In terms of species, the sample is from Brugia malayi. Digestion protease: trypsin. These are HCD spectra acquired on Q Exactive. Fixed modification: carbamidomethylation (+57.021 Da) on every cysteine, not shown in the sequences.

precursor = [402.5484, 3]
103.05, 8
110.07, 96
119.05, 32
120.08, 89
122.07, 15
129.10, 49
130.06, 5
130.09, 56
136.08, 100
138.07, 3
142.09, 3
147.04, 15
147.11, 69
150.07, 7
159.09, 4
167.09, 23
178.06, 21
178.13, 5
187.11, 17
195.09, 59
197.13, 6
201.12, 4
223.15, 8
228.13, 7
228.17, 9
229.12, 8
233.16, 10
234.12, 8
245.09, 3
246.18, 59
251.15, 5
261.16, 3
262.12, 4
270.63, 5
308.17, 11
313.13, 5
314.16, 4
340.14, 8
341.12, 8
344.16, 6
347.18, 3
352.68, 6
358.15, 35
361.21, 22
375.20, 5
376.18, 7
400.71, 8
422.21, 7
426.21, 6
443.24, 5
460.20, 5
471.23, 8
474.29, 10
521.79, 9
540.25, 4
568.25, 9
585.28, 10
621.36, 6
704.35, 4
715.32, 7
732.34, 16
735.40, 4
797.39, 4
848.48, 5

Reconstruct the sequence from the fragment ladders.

Precursor m/z 402.5484, charge 3+, neutral mass 1204.623 Da.

y ladder, read from the C-terminal end, beginning with water plus a proton (19.018):
y1 147.11: +128.09 = K
y2 246.18: +99.07 = V
y3 361.21: +115.03 = D
y4 474.29: +113.08 = L/I
y5 621.36: +147.07 = F
y6 735.40: +114.04 = N
y7 848.48: +113.08 = L/I
From the last y ion up to MH+: 357.15 = a gap, not read here

b series read N-terminus first; origin at a proton (1.007):
b? 358.15: +357.14 = a gap, not read here
b? 471.23: +113.08 = L/I
b? 585.28: +114.05 = N
b? 732.34: +147.06 = F

The steps fix <357.14>LNFLDVK, where a mass stands for residues that they leave open. Read L as L or I.

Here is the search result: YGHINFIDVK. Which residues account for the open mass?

Gap 357.14 -> YGH (357.144)
Calculated mass 1204.624 Da; observed 1204.623 Da.

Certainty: confident, 99%
Annotated peaks:
110.07  imm(H)
120.08  imm(F)
129.10  y(1)-H2O
130.09  y(1)-NH3
136.08  imm(Y)
147.11  y(1)
167.09  internal GH-CO
195.09  internal GH
201.12  internal ID-CO
223.15  internal HI-CO
228.13  internal IN
228.17  y(2)-H2O
229.12  internal ID
233.16  internal FI-CO
234.12  internal NF-CO
246.18  y(2)
251.15  internal HI
261.16  internal FI
262.12  internal NF
308.17  internal GHI
340.14  b(3)-H2O
358.15  b(3)
361.21  y(3)
375.20  internal INF
376.18  internal FID
422.21  internal GHIN
443.24  a(4)
471.23  b(4)
474.29  y(4)
521.79  y(9)++
568.25  b(5)-NH3
585.28  b(5)
621.36  y(5)
704.35  a(6)
715.32  b(6)-NH3
732.34  b(6)
735.40  y(6)
848.48  y(7)